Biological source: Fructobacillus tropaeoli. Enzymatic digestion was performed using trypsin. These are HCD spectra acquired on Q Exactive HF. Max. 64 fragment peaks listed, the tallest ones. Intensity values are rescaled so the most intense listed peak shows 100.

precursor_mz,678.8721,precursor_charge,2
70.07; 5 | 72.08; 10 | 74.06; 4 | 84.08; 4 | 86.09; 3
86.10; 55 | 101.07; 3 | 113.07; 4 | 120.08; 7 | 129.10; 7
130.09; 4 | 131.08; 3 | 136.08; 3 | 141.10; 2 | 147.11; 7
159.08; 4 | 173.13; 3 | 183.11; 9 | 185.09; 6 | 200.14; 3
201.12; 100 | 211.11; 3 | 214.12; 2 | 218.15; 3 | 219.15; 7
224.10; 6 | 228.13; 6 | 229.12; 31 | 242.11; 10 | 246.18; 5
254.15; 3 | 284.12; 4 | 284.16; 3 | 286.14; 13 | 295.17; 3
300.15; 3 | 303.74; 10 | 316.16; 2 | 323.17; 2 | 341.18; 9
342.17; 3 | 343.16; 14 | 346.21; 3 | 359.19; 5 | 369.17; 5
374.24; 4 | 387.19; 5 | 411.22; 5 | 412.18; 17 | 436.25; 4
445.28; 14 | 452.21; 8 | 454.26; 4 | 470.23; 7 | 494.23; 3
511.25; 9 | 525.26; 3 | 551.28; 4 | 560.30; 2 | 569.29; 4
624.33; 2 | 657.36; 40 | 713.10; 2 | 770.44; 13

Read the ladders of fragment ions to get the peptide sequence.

Neutral precursor mass: 1355.730 Da, from m/z 678.8721 at charge 2+.

y series | from C-terminus | start H2O + H+ (19.018):
y1 147.11: +128.09 = K
y2 246.18: +99.07 = V
y3 374.24: +128.06 = Q
y4 445.28: +71.04 = A
y5 560.30: +115.02 = D
y6 657.36: +97.06 = P
y7 770.44: +113.08 = L/I
Step from the final y ion to the whole peptide (MH+): 586.30 = a gap that this step does not resolve

In the b series, reading runs from the N-terminus and begins at a proton (1.007):
b2 229.12: +228.11 = a gap, perhaps D + L/I, or E + V, or M + P
b3 286.14: +57.02 = G
b4 387.19: +101.05 = T

From b 387.19, y 770.44 and the neutral mass: 200.11 = a gap, perhaps L/I + S, or T + V

Partial sequence: <gap 228.11>GT<gap 200.11>LPDAQVK. Mass does not tell L from I, so L stands for either.

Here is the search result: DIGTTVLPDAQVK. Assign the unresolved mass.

228.11 Da is DI, whose residues add up to 228.111.
200.11 Da is TV, whose residues add up to 200.116.
The peptide's calculated mass is 1355.730 Da.

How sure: 99%
Peaks accounted for:
immonium P 70.07
immonium V 72.08
immonium T 74.06
immonium K-NH3 84.08
immonium L/I 86.10
immonium Q 101.07
y1-H2O 129.10
y1-NH3 130.09
internal GT-CO 131.08
y1 147.11
internal GT 159.08
internal QV-CO 200.14
a2 201.12
b2-H2O 211.11
internal QV 228.13
b2 229.12
y2 246.18
internal PDA 284.12
b3 286.14
a4 359.19
b4-H2O 369.17
y3 374.24
b4 387.19
internal PDAQ 412.18
y4 445.28
b5-H2O 470.23
internal PDAQV 511.25
y5 560.30
b6-H2O 569.29
y6 657.36
y7 770.44